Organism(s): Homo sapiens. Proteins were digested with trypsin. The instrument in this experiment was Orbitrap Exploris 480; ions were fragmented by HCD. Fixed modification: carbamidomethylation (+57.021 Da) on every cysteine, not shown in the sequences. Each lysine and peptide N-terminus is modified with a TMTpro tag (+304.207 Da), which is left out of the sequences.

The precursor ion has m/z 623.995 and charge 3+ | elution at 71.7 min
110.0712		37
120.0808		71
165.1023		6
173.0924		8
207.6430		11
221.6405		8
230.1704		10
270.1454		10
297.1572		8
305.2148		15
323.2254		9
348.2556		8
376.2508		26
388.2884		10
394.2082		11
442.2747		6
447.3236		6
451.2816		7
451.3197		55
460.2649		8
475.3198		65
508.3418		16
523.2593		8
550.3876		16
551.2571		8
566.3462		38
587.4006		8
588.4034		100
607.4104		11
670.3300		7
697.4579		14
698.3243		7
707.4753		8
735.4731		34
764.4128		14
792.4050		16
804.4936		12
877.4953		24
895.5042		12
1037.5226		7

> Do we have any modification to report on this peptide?
Yes. On the peptide: phosphorylation on S7.

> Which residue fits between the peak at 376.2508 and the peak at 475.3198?
Gap 99.0690: valine (V), residue mass 99.0684.

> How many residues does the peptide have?
Its length is 10 residues.

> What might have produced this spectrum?
* AVLFCLS[Phospho]EDK, probability 0.99

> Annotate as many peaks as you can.
120.0808 is immonium F, 305.2148 is whole tag, 348.2556 is a1, 376.2508 is b1, 447.3236 is a2, 451.3197 is y1, 475.3198 is b2, 566.3462 is y2, 588.4034 is b3, 698.3243 is y8²⁺, 707.4753 is a4, 735.4731 is b4, 764.4128 is y4-H3PO4, 877.4953 is b5-H2O, 895.5042 is b5, 1037.5226 is y6-H3PO4

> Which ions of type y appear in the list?
y1, y2 and y8.

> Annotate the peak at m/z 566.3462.
At m/z 566.3462: y2, corresponding to the last 2 residues (DK), charge 1+.